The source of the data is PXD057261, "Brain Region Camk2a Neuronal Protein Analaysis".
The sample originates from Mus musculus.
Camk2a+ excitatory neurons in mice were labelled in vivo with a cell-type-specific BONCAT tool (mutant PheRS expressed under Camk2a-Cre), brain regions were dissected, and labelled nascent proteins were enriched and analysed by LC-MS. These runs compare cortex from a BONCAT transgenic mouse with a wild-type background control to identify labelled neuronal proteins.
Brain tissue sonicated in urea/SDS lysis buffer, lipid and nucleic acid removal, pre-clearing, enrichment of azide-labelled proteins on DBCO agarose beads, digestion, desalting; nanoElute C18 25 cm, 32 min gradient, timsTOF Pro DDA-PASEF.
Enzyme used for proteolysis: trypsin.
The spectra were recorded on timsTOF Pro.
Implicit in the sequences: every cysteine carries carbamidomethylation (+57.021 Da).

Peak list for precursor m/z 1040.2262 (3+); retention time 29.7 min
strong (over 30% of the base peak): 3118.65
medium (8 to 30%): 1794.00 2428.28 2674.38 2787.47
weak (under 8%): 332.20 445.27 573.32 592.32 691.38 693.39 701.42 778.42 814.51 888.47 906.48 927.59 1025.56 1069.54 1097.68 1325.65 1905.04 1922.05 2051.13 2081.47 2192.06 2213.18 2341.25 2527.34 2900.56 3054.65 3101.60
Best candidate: AFLLM(+15.99)VSQYQQPQENEVAVLLKPISEK
Confidence in the match: 99%
Chemical formula: C141H228N34O43S; Monoisotopic mass: 3117.6420 Da; Explained intensity: 92%; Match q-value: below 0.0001; Protein's organism: Mus musculus; Measured neutral mass: 3117.657 Da; Residues whose order the peaks leave open: A1-F2, P12-V17, A18-V19, P23-K27
Interpreted peaks:
332.20 → b_3
445.27 → b_4
573.32 → y_5
592.32 → b_5
691.38 → b_6
701.42 → y_6
778.42 → b_7
814.51 → y_7
888.47 → b_8-H2O
906.48 → b_8
927.59 → y_8
1025.56 → y_18^2
1069.54 → b_9
1097.68 → y_10
1325.65 → b_11
1794.00 → y_16
1905.04 → y_17-NH3
1922.05 → y_17
2192.06 → b_19
2213.18 → y_19
2341.25 → y_20
2428.28 → y_21
2527.34 → y_22
2674.38 → y_23
2787.47 → y_24
2900.56 → y_25
3118.65 → parent